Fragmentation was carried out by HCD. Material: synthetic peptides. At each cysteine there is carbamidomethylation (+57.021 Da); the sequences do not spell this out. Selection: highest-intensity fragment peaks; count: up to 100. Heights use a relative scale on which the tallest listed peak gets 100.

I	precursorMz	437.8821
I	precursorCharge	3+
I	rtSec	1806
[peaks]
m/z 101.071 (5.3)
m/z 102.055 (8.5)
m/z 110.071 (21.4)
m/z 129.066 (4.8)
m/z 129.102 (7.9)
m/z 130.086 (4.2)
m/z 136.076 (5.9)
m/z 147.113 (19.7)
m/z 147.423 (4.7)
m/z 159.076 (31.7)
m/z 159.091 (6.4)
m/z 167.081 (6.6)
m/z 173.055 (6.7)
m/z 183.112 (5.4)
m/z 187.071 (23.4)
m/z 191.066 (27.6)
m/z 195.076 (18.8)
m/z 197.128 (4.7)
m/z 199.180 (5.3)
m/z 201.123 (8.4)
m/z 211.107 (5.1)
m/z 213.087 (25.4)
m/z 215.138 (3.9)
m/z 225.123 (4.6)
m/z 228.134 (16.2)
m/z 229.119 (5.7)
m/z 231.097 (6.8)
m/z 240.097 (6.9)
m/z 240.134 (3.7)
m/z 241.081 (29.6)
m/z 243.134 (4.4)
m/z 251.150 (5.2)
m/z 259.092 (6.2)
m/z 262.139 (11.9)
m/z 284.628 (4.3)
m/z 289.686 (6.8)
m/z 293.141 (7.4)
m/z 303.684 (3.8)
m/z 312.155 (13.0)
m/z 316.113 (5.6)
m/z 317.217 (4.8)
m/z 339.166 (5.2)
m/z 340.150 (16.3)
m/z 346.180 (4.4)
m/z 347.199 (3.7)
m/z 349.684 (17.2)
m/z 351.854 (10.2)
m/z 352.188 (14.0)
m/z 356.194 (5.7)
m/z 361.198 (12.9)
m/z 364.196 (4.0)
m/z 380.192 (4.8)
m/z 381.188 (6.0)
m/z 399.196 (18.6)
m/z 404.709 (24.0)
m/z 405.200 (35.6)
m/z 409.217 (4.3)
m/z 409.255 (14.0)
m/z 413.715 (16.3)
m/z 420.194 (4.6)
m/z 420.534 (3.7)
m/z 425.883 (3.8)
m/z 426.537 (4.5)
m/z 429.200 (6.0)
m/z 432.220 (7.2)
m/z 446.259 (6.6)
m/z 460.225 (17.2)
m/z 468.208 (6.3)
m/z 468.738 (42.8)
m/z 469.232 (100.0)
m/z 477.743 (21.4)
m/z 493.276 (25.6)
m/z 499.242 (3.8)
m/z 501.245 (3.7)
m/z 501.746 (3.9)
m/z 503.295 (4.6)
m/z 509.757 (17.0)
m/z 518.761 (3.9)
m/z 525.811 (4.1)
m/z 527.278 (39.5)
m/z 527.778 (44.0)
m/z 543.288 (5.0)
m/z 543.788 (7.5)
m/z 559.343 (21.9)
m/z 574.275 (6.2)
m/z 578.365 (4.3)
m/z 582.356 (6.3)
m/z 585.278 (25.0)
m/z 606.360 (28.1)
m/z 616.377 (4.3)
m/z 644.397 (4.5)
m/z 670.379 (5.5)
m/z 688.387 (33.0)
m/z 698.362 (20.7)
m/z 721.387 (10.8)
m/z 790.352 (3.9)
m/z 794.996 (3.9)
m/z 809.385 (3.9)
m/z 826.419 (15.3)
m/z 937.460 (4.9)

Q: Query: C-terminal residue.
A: Lysine, i.e. K.

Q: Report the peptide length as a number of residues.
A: 10 residues long.

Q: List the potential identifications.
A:
1. EEVQQLWHDK (prob. 0.99)

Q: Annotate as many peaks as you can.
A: 469.232 y7-NH3^2 | 527.778 y8^2 M+1 | 468.738 y7-H2O^2 | 527.278 y8^2 | 405.200 y6-NH3^2 | 241.081 b2-H2O | 585.278 y4 | 404.709 y6-H2O^2 | 477.743 y7^2 | 110.071 imm. H | 698.362 y5 | 147.113 y1 | 399.196 y3 | 349.684 y5^2 | 413.715 y6^2 | 340.150 b3-H2O | 228.134 int(VQ) | 826.419 y6 | 262.139 y2 | 351.854 y8^3 | 102.055 a1 | 201.123 int(EV-CO) | 129.102 y1-H2O | 293.141 y4^2 | 231.097 a2 | 159.091 imm. W | 468.208 b4-H2O | 259.092 b2 | 381.188 y3-H2O | 356.194 int(VQQ) | 229.119 int(EV) | 101.071 imm. Q | 211.107 int(EV-H2O) | 937.460 y7-NH3 | 284.628 y4-NH3^2 | 130.086 y1-NH3 | 518.761 y8-NH3^2 | 809.385 y6-NH3